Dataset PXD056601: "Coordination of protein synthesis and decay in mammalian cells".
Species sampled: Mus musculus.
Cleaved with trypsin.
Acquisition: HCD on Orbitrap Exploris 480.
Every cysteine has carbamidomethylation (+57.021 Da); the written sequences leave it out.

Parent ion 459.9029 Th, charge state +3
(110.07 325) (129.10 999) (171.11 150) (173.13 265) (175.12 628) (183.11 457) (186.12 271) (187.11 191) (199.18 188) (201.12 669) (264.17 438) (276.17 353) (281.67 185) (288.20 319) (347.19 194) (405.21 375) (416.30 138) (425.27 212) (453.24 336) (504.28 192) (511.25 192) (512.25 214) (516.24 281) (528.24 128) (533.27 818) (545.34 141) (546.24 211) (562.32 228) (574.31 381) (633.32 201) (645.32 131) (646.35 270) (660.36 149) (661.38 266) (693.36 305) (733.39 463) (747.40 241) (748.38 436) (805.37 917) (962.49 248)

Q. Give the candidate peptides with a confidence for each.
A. AKDSGSVSLQETR
P(correct): 0.99

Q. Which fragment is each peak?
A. 175.12 -> y(1), 183.11 -> b(2)-NH3, 276.17 -> y(2), 405.21 -> y(3), 516.24 -> y(4)-NH3, 528.24 -> b(6)-H2O, 533.27 -> y(4), 546.24 -> b(6), 645.32 -> b(7), 646.35 -> y(5), 733.39 -> y(6)
Probable co-eluting peptide: EVGKDVSDEKLR, charge 3, m/z 458.91; its peaks: 288.20 -> y(2), 416.30 -> y(3), 545.34 -> y(4), 660.36 -> y(5), 747.40 -> y(6)